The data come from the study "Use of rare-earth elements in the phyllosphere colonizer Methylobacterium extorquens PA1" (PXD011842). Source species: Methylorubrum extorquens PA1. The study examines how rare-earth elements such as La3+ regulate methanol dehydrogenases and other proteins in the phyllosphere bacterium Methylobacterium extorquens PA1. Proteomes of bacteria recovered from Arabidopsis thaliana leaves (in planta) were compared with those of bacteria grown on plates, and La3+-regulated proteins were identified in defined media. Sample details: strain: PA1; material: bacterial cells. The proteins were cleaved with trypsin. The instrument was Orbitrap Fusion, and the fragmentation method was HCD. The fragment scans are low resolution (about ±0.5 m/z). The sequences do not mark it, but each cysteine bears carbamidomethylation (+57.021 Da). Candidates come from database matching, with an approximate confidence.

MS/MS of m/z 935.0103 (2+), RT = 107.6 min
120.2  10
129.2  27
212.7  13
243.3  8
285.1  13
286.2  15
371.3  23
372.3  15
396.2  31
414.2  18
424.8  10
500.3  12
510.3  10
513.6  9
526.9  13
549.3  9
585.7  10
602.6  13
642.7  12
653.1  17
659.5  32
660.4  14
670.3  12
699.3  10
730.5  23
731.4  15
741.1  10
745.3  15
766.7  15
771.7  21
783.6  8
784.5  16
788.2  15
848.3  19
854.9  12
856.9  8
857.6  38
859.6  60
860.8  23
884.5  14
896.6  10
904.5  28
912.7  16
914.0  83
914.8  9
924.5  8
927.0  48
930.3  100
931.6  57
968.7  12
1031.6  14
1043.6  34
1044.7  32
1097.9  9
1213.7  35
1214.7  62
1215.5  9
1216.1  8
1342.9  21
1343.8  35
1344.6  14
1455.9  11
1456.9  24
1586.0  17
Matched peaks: 602.6 = y5, 659.5 = y6, 730.5 = y7, 859.6 = y8, 930.3 = y9, 1043.6 = y10, 1213.7 = y12, 1342.9 = y13, 1455.9 = y14, 856.9 = y16++, 285.1 = b2, 414.2 = b3, 783.6 = b15++, 286.2 = y2-H2O, 396.2 = b3-H2O, 510.3 = b4-NH3, 129.2 = a1, 848.3 = b16++ or y16-H2O++, 927.0 = p-NH3++, 660.4 = y6 isotope
Top candidate: (+43.01)-LKELEGLLAEAGALNER
Certainty: likely
Could also be: LK(+43.01)ELEGLLAEAGALNER, long shot